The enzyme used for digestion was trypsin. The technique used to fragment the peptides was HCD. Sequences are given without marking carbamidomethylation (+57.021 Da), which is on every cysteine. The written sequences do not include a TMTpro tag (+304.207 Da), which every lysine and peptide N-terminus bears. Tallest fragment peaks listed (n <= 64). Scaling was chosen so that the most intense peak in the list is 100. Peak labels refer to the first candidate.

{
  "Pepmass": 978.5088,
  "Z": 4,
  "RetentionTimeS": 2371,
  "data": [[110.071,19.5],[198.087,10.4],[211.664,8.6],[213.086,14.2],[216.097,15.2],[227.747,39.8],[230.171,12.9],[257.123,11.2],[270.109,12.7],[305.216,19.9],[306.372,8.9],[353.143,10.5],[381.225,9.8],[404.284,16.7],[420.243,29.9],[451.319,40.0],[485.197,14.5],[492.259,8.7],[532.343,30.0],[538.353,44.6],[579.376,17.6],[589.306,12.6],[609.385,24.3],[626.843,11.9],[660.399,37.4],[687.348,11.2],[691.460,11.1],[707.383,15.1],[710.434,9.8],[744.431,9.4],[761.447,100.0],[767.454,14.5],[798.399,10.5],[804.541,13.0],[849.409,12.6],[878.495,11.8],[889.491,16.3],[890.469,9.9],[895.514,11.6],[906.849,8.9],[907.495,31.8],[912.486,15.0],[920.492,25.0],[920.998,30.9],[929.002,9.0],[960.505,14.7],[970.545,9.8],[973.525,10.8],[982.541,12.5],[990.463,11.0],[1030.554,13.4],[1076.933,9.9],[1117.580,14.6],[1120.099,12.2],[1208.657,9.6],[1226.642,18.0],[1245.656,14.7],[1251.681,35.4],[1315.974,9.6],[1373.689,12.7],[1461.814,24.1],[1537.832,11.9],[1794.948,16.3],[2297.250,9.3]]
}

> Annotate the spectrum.
- 451.319: y1
- 538.353: y2
- 609.385: y3
- 710.434: y4
- 767.454: y5
- 895.514: y6
- 982.541: y7
- 1251.681: y10
- 1461.814: y12
- 920.492: y16++
- 1120.099: y20++
- 404.284: b1
- 532.343: b2
- 660.399: b3
- 761.447: b4
- 973.525: b6
- 1030.554: b7
- 1117.580: b8
- 1245.656: b9
- 1373.689: b10
- 878.495: y6-NH3
- 744.431: b4-NH3
- 198.087: internal SQ-H2O
- 213.086: internal PD
- 216.097: internal SQ
- 257.123: internal QQ
- 270.109: internal PDG
- 485.197: internal PDGSQ
- 589.306: internal PSGHPL
- 110.071: immonium H
- 305.216: tag ion
- 920.998: y16++ iso1

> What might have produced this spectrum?
VQQTPDGSQQSPDGTQLPSGHPLPATSQGTASK (99%)